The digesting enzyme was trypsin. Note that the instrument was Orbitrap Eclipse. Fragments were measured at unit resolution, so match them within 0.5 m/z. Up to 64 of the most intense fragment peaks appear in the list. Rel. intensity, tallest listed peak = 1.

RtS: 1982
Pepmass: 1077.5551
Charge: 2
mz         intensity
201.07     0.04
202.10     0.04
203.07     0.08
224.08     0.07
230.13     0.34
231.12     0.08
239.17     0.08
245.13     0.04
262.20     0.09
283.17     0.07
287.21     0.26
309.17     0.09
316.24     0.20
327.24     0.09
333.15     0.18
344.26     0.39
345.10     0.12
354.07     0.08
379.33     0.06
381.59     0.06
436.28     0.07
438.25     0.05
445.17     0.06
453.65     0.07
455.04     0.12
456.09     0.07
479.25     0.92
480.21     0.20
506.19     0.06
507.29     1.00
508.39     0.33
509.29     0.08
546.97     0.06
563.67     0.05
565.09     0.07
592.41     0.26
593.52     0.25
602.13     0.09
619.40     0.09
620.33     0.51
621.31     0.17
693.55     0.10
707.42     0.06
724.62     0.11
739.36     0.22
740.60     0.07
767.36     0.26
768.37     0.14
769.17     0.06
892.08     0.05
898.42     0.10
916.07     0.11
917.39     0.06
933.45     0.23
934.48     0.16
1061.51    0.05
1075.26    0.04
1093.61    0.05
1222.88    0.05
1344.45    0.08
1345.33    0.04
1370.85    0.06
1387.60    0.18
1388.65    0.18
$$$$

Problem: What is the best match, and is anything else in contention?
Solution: [TMT6plex]-GGYIFPTQQPATTTEASR - secure

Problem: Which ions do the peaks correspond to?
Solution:
y2+	262.20
y3+	333.15
y9+	933.45
y10+	1061.51
y13+	1387.60
b1+	287.21
b2+	344.26
b3+	507.29
b4+	620.33
b5+	767.36
b8+	1093.61
y2-NH3+	245.13
y4-NH3+	445.17
a2+	316.24
a3+	479.25
a4+	592.41
a5+	739.36
b3+ isotope	508.39
b4+ isotope	621.31
b5+ isotope	768.37
y13+ isotope	1388.65

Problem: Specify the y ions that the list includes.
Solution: y2, y3, y9, y10 and y13.

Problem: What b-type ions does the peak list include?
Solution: b1, b2, b3, b4, b5 and b8.

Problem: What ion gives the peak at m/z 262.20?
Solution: m/z 262.20 is labelled y2+, which refers to the last 2 residues (SR), charge 1+.